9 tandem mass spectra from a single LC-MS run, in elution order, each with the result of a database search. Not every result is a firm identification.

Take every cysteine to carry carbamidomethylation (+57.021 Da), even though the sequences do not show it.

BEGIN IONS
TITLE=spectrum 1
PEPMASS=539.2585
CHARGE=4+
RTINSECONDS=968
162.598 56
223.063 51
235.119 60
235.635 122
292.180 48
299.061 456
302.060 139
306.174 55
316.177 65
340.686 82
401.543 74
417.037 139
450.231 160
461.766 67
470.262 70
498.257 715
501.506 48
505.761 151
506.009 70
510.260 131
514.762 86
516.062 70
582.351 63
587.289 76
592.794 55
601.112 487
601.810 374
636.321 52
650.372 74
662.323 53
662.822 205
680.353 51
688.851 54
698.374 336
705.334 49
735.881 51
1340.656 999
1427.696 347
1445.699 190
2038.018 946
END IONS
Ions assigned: 498.257 (b4); 601.810 (y10(2+)); 698.374 (b6); 1445.699 (y13-98); 450.231 (y4); 514.762 (prec-98(4+)); 340.686 (b6-18(2+)); 587.289 (y5); 401.543 (y10(3+)); 470.262 (a4); 306.174 (b5(2+)); 636.321 (y11-98(2+))
Assignment: FRGHLSSS(ph)PQRPHHSSTR
Confidence in the match: probable
PTMs: phosphorylation on S8
Calculated monoisotopic mass: 2153.0028 Da
Backbone bonds with an ion: 6 of 17

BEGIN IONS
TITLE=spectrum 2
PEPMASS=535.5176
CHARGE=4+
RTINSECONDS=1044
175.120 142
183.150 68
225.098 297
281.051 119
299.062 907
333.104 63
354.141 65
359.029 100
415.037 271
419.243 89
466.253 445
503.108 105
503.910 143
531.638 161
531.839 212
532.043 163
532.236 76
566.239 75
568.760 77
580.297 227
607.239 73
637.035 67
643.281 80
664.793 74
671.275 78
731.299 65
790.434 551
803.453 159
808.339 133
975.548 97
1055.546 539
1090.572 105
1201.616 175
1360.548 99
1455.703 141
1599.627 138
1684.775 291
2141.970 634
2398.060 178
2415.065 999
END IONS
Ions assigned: 790.434 (y7); 466.253 (y4); 225.098 (b2); 580.297 (y5); 1201.616 (y11-17); 175.120 (y1); 808.339 (b7); 1090.572 (y10); 975.548 (y9); 643.281 (a6); 671.275 (b6); 354.141 (b3)
Assignment: SHEGPYHIQN(deam)GKPLNPHGR
Confidence in the match: secure
PTMs: deamidation on N10
Calculated monoisotopic mass: 2138.0406 Da
Backbone bonds with an ion: 10 of 18

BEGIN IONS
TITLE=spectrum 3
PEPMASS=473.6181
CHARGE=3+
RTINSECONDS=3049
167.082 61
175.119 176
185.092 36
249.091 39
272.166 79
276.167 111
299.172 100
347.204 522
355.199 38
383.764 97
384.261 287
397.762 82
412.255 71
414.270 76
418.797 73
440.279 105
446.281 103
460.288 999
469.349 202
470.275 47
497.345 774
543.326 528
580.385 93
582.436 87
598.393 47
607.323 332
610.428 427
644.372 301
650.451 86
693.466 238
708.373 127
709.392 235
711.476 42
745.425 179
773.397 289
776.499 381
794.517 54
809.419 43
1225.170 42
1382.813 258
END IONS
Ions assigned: 460.288 (y4); 497.345 (b5); 543.326 (y5-64); 347.204 (y3); 610.428 (b6); 607.323 (y5); 644.372 (y12-18(2+)); 384.261 (b4); 693.466 (b7-18); 469.349 (a5); 745.425 (y7-64); 175.119 (y1); 708.373 (y6); 276.167 (y2); 582.436 (a6); 397.762 (b8-18(2+)); 794.517 (b8-18); 809.419 (y7); 711.476 (b7); 249.091 (TM(ox) internal)
Assignment: LK(me)GAILTTM(ox)LATR
Confidence in the match: probable
PTMs: methylation on K2 and oxidation on M9
Calculated monoisotopic mass: 1417.8327 Da
Backbone bonds with an ion: 9 of 12

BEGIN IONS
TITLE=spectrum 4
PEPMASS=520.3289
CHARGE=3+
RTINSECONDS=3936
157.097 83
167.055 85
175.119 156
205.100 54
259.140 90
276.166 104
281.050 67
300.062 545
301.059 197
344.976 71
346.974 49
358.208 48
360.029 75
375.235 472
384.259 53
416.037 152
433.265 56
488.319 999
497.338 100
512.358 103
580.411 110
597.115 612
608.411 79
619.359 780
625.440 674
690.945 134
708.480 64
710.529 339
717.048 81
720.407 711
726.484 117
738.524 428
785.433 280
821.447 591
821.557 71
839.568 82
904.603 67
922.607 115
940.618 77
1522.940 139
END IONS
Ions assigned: 488.319 (y4); 619.359 (y5); 720.407 (y6); 625.440 (b6); 821.447 (y7); 375.235 (y3); 738.524 (b7); 710.529 (a7); 175.119 (y1); 922.607 (b9-18); 276.166 (y2); 512.358 (b5); 259.140 (y2-17); 839.568 (b8); 608.411 (b6-17); 940.618 (b9); 821.557 (b8-18); 358.208 (y3-17)
Assignment: K(me)LKGAILTTMLVTR
Confidence in the match: uncertain
Runners-up: KLK(me)GAILTTMLVTR (uncertain)
Positional isomers that this scan does not fully resolve.

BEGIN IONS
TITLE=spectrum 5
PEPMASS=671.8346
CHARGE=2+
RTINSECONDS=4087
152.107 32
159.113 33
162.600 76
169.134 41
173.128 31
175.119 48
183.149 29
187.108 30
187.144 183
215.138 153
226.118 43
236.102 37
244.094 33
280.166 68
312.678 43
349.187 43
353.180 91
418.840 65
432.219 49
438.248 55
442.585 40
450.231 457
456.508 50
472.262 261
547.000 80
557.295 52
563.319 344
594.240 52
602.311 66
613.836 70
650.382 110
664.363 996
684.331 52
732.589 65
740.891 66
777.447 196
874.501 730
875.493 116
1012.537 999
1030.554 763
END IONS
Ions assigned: 664.363 (y6); 1030.554 (y10-98); 874.501 (y8); 450.231 (y4); 563.319 (y5); 472.262 (y9-98(2+)); 777.447 (y7); 187.144 (a2); 215.138 (b2); 432.219 (y4-18); 175.119 (y1)
Assignment: LTSS(ph)PITLSTSR
Confidence in the match: probable
PTMs: phosphorylation on S4
Calculated monoisotopic mass: 1341.6541 Da
Backbone bonds with an ion: 7 of 11

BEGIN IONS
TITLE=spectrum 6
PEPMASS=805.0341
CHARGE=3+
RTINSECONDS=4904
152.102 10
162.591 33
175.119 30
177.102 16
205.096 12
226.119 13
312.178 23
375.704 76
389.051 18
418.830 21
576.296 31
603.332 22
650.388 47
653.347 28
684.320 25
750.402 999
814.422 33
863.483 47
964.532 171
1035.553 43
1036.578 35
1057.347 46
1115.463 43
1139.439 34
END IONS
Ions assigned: 750.402 (y6); 964.532 (y8); 375.704 (y6(2+)); 863.483 (y7); 1057.347 (b8-18); 175.119 (y1); 653.347 (y5); 312.178 (y2); 177.102 (GF-28 internal); 205.096 (GF internal)
Assignment: EDS(ph)EDKQYVGFATLPNQVHR
Confidence in the match: favoured
Runners-up: EDSEDKQY(ph)VGFATLPNQVHR (outside chance)
Positional isomers that this scan does not fully resolve.

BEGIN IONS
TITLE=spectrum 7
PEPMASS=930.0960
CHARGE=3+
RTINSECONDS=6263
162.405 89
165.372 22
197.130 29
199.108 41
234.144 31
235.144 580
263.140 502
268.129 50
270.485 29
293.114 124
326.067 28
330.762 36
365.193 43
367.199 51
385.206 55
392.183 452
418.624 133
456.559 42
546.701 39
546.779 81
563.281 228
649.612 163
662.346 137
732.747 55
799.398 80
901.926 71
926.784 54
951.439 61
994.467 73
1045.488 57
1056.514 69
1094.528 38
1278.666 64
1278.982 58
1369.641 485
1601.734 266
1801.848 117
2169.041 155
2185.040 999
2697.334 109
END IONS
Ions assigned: 235.144 (a2); 263.140 (b2); 1369.641 (y12); 392.183 (b3); 1601.734 (y14-18); 563.281 (y5); 662.346 (y6); 293.114 (YQ(deam) internal); 1801.848 (y16-18); 799.398 (y7); 994.467 (y18-18(2+)); 901.926 (y16-17(2+)); 1056.514 (y9); 951.439 (b8-18); 365.193 (QHV internal); 199.108 (PT internal); 234.144 (y2)
Assignment: VYQ(deam)LPT(ph)SVSLYSPTDEQHVNSQSK
Confidence in the match: uncertain
Runners-up: VYQLPTSVSLYS(ph)PTDEQHVNSQSK selected as M+1 (outside chance)

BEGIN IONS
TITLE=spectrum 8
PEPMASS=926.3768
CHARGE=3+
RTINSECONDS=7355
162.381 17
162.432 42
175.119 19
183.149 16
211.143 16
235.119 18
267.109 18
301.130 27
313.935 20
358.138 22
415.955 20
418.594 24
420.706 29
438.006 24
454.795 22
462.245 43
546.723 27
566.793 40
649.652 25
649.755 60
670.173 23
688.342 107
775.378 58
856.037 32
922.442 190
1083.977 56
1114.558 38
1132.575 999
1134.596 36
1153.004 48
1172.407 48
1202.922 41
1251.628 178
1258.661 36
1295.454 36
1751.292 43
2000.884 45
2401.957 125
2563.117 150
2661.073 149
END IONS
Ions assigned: 1132.575 (y9); 922.442 (y7); 1251.628 (y10-18); 2401.957 (y18); 688.342 (y5); 775.378 (y6); 1083.977 (y17-98(2+)); 462.245 (y3); 566.793 (y9(2+)); 1114.558 (y9-18); 301.130 (YH internal); 358.138 (b3-18); 175.119 (y1); 235.119 (HP internal); 267.109 (EH internal); 183.149 (PL-28 internal); 211.143 (PL internal)
Assignment: DPYHS(ph)DEEYYEHPLFSPEWTR
Confidence in the match: probable
PTMs: phosphorylation on S5
Calculated monoisotopic mass: 2776.1119 Da
Backbone bonds with an ion: 7 of 20

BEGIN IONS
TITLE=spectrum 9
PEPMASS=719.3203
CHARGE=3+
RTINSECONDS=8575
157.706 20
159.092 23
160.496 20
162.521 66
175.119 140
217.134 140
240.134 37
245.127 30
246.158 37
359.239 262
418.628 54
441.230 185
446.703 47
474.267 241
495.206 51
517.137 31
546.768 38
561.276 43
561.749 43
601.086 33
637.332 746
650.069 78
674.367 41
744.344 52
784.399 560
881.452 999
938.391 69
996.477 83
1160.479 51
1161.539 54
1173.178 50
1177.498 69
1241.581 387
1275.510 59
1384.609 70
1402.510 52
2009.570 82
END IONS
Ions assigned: 881.452 (y7); 637.332 (y5); 784.399 (y6); 359.239 (y3); 474.267 (y4); 441.230 (y7(2+)); 217.134 (PF-28 internal); 175.119 (y1); 996.477 (y8); 1384.609 (y11); 1275.510 (b11); 1160.479 (b10); 561.276 (b6-98); 674.367 (b7-98); 240.134 (b3-98); 246.158 (y2); 245.127 (PF internal); 159.092 (imm(W))
Assignment: LGS(ph)PSHLSWDDPFYDIAR
Confidence in the match: probable
Runners-up: LGSPS(ph)HLSWDDPFYDIAR (outside chance)
Positional isomers that this scan does not fully resolve.
PTMs: phosphorylation on S3
Calculated monoisotopic mass: 2154.9412 Da
Backbone bonds with an ion: 9 of 17

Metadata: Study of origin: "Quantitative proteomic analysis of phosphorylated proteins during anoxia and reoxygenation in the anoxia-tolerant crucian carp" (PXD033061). In terms of species, the sample is from Carassius carassius. Conditions of this sample: material: brain; extract: phosphopeptides (TiO2 enrichment). Digestion of the proteins employed trypsin. Data were collected on Q Exactive.